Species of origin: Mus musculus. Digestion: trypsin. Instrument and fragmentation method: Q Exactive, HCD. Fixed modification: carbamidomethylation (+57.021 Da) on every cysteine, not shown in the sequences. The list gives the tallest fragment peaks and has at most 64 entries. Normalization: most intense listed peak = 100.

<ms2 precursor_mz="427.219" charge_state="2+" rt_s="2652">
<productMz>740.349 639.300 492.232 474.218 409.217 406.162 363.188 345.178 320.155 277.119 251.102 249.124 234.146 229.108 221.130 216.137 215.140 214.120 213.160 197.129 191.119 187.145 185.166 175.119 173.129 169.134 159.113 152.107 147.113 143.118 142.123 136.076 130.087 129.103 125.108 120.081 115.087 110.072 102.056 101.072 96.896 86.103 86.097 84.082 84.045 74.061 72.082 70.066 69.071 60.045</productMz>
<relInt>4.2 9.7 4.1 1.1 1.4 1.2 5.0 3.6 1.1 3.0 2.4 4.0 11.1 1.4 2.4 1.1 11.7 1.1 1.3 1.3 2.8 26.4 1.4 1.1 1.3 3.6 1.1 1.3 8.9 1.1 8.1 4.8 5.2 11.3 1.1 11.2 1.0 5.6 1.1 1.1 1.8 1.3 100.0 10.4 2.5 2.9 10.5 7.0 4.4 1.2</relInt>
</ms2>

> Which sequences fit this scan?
{"ITFQ(+0.98)ESK": "99%"}

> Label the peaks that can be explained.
[(147.11, "y1"), (234.15, "y2"), (363.19, "y3"), (492.23, "y4"), (639.30, "y5"), (320.16, "y5²⁺"), (740.35, "y6"), (215.14, "b2"), (129.10, "y1-H2O"), (130.09, "y1-NH3"), (216.14, "y2-H2O"), (345.18, "y3-H2O"), (474.22, "y4-H2O"), (197.13, "b2-H2O"), (187.15, "a2"), (221.13, "int(TF-CO)"), (249.12, "int(TF)"), (277.12, "int(FQ(+0.98))"), (406.16, "int(FQ(+0.98)E)"), (60.05, "Imm-S"), (74.06, "Imm-T"), (84.05, "Imm-E-H2O"), (84.08, "Imm-K-NH3"), (86.10, "Imm-L/I"), (102.06, "Imm-E"), (120.08, "Imm-F")]

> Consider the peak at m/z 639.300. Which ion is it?
The peak at m/z 639.300 is the ion y5, which here means the last 5 residues (FQESK), charge 1+.

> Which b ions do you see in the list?
b2.